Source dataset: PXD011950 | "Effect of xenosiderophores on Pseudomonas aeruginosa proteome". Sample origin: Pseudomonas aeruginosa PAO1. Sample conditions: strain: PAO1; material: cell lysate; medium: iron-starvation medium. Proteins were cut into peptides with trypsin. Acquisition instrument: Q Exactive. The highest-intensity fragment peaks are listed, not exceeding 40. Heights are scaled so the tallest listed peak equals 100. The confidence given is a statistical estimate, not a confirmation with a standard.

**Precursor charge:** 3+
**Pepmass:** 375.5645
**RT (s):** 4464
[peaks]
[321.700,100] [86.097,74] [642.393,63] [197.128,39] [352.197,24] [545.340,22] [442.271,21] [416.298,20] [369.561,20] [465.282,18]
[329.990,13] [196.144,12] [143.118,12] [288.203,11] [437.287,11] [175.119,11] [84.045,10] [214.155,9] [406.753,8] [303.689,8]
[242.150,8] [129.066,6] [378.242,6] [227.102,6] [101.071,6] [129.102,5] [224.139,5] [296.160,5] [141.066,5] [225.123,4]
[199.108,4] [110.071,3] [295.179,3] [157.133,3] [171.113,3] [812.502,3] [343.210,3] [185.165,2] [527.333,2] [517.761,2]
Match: QLAGLPEKLR
Probability correct: 99%
Lower-ranked matches: -
Modifications: none
Elemental formula: C50H89N15O14
Backbone bonds with an ion: 8 of 9
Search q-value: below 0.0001
From protein: Superoxide dismutase [Mn] (sodA, P53652)
Residues: 59-68
Species: Pseudomonas aeruginosa
Order taken from the database: Q1-L2
Peaks accounted for:
y1 175.12
y2 288.20
y3 416.30
y4 545.34
y5 642.39
y5(2+) 321.70
y6(2+) 378.24
y7 812.50
y7(2+) 406.75
y8(2+) 442.27
b2 242.15
y4-18 527.33
b2-18 224.14
b2-17 225.12
b3-18 295.18
b3-17 296.16
b4-18 352.20
b5-18 465.28
a1 101.07
a2 214.16
precursor-18(3+) 369.56
int AG 129.07
int GL-28 143.12
int GL 171.11
int PE-28 199.11
int PE 227.10
immonium E-18 84.05
immonium L/I 86.10